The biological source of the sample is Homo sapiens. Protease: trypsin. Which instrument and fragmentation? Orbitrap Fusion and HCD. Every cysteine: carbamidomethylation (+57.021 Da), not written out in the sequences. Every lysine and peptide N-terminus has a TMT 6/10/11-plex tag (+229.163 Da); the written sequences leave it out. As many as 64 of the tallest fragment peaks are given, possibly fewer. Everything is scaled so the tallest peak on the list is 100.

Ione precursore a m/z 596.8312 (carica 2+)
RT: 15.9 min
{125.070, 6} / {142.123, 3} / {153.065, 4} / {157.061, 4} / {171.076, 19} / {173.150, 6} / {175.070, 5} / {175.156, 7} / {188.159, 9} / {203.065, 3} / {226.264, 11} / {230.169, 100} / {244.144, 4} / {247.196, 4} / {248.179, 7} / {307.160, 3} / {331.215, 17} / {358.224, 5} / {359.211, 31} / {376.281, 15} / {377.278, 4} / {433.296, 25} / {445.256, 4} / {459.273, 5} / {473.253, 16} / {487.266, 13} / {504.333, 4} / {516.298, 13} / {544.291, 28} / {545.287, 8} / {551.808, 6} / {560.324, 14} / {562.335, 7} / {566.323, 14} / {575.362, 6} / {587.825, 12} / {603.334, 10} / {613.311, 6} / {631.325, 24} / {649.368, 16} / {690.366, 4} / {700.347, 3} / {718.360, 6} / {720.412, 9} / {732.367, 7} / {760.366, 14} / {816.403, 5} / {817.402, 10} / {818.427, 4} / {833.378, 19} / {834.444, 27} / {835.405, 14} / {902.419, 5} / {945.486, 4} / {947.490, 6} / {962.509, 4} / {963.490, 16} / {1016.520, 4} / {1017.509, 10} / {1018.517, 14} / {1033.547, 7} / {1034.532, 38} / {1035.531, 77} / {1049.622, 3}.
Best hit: ENASEGK (confidence 0.99)
Molecular formula: C44[13C]8H87N11[15N]2O18
Intensity explained: 47%
Bond coverage: 6 of 6
Residues the ladder does not order: none
Peaks accounted for:
230.169,whole tag
331.215,a1
359.211,b1
376.281,y1
433.296,y2
445.256,a2
473.253,b2
516.298,a3
544.291,b3
562.335,y3
587.825,prec-H2O²⁺
613.311,b4-H2O
631.325,b4
649.368,y4
720.412,y5
732.367,a5
760.366,b5
817.402,b6
834.444,y6